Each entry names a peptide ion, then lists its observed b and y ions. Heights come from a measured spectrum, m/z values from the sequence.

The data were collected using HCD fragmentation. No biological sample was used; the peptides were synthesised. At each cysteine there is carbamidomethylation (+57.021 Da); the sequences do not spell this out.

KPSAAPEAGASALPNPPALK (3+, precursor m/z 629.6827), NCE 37
147.113 10% = y1
226.155 5% = b2
260.197 4% = y2
341.182 5% = b7^2
368.721 12% = y7^2
376.701 5% = b8^2
405.211 8% = b9^2
428.287 13% = y4
440.730 4% = b10^2
455.261 16% = b5
484.246 6% = b11^2
525.340 100% = y5
639.382 7% = y6
681.357 14% = b7
736.435 57% = y7
752.394 11% = b8
809.415 20% = b9
849.519 9% = y8
880.452 8% = b10
967.484 3% = b11
1007.588 5% = y10
1038.521 15% = b12

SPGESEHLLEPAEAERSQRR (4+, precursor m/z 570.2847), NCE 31
175.119 69% = y1
185.092 24% = b2
242.114 7% = b3
351.710 4% = y5^2
362.648 16% = b7^2
371.156 4% = b4
400.546 27% = y10^3
419.190 11% = b8^2
451.749 11% = y7^2
475.733 4% = b9^2
516.271 7% = y8^2
546.311 4% = y4
551.789 11% = y9^2
564.636 16% = y14^3
600.316 100% = y10^2
636.661 13% = y16^3
664.837 40% = y11^2
679.675 4% = y17^3
698.682 62% = y18^3
721.379 62% = y12^2
724.290 16% = b7
731.033 11% = y19^3
777.921 27% = y13^2
846.450 7% = y14^2
1079.500 4% = b10

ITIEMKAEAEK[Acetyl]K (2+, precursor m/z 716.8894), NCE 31
147.113 18% = y1
215.139 24% = b2
317.218 27% = y2
446.261 3% = y3
457.266 13% = b4
488.760 2% = y8^2
517.298 12% = y4
553.282 9% = y9^2
609.824 28% = y10^2
646.341 12% = y5
660.347 31% = y11^2
716.401 55% = b6
717.378 100% = y6
787.438 6% = b7
845.473 22% = y7
916.481 3% = b8
976.513 29% = y8
1105.556 28% = y9
1116.561 4% = b10
1218.640 21% = y10
1286.666 2% = b11
1319.688 8% = y11

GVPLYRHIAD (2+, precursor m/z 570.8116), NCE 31
157.097 4% = b2
205.082 3% = y2
254.150 2% = b3
318.166 1% = y3
387.698 1% = y6^2
412.232 3% = b7^2
444.240 1% = y7^2
455.225 1% = y4
468.774 3% = b8^2
492.767 100% = y8^2
504.293 1% = b9^2
611.326 2% = y5
774.389 10% = y6
823.457 3% = b7
887.473 5% = y7
984.526 15% = y8

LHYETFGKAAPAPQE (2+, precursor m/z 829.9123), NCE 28
251.150 85% = b2
276.119 5% = y2
373.172 100% = y3
414.214 30% = b3
444.209 5% = y4
541.262 36% = y5
543.256 13% = b4
559.785 2% = b10^2
608.311 4% = b11^2
612.299 11% = y6
643.830 5% = b12^2
644.304 9% = b5
683.336 3% = y7
692.356 5% = b13^2
756.386 10% = b14^2
773.370 28% = y14^2
791.372 8% = b6
811.431 4% = y8
848.394 4% = b7
868.452 21% = y9
976.489 7% = b8
1015.521 10% = y10
1047.526 8% = b9
1116.568 14% = y11
1118.563 30% = b10
1215.616 2% = b11
1245.611 16% = y12
1286.653 33% = b12
1408.674 36% = y13

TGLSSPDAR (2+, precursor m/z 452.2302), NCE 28
159.076 20% = b2
175.119 2% = y1
229.622 2% = y4^2
246.156 30% = y2
272.160 15% = b3
273.138 2% = y5^2
359.193 5% = b4
373.196 3% = y7^2
446.225 1% = b5
458.236 27% = y4
545.268 35% = y5
632.300 100% = y6
745.384 15% = y7
802.405 10% = y8

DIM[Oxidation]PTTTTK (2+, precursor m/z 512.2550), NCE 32
147.113 5% = y1
229.118 29% = b2
248.160 5% = y2
324.682 4% = y6^2
349.208 5% = y3
376.154 13% = b3
398.199 20% = y7^2
450.256 10% = y4
551.304 7% = y5
648.356 100% = y6
795.392 31% = y7

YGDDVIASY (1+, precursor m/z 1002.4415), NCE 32
182.081 5% = y1
221.092 10% = b2
269.113 18% = y2
336.119 32% = b3
340.150 3% = y3
451.146 100% = b4
550.214 33% = b5
663.298 4% = b6
734.336 1% = b7